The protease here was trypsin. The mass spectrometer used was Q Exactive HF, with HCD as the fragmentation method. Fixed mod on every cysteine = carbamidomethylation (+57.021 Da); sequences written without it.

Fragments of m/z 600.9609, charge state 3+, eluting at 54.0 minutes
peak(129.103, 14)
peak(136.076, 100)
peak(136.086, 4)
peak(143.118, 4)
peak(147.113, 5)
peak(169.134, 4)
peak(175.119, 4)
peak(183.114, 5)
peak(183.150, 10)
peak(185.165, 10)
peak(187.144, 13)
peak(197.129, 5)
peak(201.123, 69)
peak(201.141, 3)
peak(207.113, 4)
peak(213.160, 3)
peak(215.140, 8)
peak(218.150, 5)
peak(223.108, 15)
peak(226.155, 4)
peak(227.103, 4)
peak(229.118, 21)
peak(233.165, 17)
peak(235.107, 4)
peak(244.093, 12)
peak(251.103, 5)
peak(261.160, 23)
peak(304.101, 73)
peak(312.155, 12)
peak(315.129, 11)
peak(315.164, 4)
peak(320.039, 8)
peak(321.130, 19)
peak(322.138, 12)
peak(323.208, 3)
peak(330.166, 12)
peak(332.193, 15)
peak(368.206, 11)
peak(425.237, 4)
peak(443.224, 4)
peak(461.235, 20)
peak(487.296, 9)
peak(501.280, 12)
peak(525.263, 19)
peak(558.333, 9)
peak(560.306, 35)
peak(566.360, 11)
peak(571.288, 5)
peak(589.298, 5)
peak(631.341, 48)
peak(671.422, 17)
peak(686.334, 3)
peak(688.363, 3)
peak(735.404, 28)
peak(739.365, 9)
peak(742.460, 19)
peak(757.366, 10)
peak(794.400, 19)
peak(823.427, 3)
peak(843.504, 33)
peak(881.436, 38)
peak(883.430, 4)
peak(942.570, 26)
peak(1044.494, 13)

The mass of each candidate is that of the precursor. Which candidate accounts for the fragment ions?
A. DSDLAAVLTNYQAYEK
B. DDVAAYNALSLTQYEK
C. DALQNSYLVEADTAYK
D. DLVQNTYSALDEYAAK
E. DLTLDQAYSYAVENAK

Pick E, DLTLDQAYSYAVENAK. b and y ions matched to peaks: 1 for A, 1 for B, 1 for C, 3 for D and 13 for E.

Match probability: 0.99
Fragment matches: 129.103 [y1-H2O] | 136.076 [immonium Y] | 147.113 [y1] | 187.144 [LT-CO internal] | 197.129 [LT-H2O internal] | 201.123 [a2] | 207.113 [AY-CO internal] | 215.140 [LT internal] | 218.150 [y2] | 223.108 [YS-CO internal] | 229.118 [b2] | 235.107 [AY internal] | 244.093 [DQ internal] | 251.103 [YS internal] | 312.155 [b3-H2O] | 315.129 [DQA internal] | 315.164 [y3-NH3] | 322.138 [AYS internal] | 330.166 [b3] | 332.193 [y3] | 425.237 [b4-H2O] | 443.224 [y4-H2O] | 461.235 [y4] | 560.306 [y5] | 631.341 [y6] | 686.334 [b6] | 739.365 [b7-H2O] | 757.366 [b7] | 794.400 [y7] | 881.436 [y8] | 1044.494 [y9]